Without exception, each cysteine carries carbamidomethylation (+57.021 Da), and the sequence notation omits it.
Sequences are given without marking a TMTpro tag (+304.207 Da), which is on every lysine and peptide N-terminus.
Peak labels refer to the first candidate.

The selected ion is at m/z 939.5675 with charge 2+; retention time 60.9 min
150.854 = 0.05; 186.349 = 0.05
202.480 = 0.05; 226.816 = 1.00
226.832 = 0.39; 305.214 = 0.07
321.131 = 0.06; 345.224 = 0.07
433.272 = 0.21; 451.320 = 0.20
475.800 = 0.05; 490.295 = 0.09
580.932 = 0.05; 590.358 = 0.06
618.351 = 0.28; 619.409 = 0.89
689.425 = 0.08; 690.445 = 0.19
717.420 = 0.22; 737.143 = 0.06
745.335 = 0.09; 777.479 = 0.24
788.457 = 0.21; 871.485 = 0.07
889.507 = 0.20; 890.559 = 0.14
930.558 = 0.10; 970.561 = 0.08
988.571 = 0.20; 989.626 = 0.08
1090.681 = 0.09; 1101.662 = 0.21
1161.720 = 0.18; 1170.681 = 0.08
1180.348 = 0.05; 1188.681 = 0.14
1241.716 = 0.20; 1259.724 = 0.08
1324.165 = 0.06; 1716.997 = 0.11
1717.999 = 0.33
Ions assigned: y1 +K at 451.320, y3 +PA at 619.409, y4 +A at 690.445, y5 +S at 777.479, y6 +L at 890.559, y7 +V at 989.626, y8 +T at 1090.681, y9 +A at 1161.720, b1 +Q at 433.272, b2 +G at 490.295, b3 +Q at 618.351, b4 +V at 717.420, b5 +A at 788.457, b6 +T at 889.507, b7 +V at 988.571, b8 +L at 1101.662, b9 +S at 1188.681, b10 +A at 1259.724, b6-H2O at 871.485, b7-H2O at 970.561, b9-H2O at 1170.681, b10-H2O at 1241.716, a3 at 590.358, a4 at 689.425, p-H2O(2+) at 930.558, intact tag at 305.214
Best match: QGQVATVLSAPAK
Assignment confidence: 0.99
Other candidates: nothing close
Elemental formula: C71[13C]14H146N18[15N]4O24; Mass error: -1.4 ppm; Matched intensity: 65%; Backbone bonds with an ion: 11 of 12; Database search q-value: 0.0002; Order not shown by the fragments: P11-A12

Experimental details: The proteins underwent trypsin digestion. MS instrument: Orbitrap Fusion Lumos.